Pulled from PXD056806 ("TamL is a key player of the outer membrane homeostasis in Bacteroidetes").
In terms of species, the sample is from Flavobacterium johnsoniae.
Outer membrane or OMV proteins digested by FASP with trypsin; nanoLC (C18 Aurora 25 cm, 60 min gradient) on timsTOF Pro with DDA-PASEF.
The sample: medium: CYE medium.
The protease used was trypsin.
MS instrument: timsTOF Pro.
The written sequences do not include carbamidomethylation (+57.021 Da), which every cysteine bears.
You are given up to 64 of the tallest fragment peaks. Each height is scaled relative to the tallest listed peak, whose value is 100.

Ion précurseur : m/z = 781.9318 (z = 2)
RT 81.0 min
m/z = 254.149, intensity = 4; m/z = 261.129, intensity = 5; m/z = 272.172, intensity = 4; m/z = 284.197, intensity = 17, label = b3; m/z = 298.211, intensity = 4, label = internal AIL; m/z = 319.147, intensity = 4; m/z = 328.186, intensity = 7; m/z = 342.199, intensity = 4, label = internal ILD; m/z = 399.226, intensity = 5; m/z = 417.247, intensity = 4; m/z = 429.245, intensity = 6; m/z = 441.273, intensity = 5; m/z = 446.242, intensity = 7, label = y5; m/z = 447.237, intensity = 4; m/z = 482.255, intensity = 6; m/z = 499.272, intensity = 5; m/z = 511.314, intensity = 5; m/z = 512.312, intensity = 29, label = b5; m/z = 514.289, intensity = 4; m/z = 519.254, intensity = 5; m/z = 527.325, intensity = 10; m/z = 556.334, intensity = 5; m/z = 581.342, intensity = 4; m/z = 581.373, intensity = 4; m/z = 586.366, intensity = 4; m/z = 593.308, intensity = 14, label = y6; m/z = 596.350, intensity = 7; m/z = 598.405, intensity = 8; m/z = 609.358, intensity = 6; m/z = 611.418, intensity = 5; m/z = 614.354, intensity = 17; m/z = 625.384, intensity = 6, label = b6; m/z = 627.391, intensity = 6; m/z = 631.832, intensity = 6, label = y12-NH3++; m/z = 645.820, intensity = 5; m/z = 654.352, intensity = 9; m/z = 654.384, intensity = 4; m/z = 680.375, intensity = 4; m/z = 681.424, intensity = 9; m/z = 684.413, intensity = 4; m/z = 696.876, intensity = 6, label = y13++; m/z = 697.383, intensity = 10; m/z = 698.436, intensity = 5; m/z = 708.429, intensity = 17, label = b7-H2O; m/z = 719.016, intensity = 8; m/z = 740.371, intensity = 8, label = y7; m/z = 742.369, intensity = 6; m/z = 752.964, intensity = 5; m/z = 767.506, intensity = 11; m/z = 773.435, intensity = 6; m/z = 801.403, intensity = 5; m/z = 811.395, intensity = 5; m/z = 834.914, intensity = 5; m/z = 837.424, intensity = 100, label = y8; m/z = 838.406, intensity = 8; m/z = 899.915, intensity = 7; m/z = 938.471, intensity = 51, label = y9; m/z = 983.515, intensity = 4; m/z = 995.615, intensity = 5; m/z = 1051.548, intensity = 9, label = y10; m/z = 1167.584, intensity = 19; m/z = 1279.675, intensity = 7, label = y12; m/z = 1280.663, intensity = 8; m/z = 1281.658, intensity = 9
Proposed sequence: VAILDLTPFFGGGQK, confident, 99%
Formula: C74H115N17O20
Calculated monoisotopic mass: 1561.8504 Da
Precursor mass error: -0.9 ppm
Share of listed intensity explained: 48%
Backbone bonds with an ion: 8 of 14
Observed mass: 1561.849 Da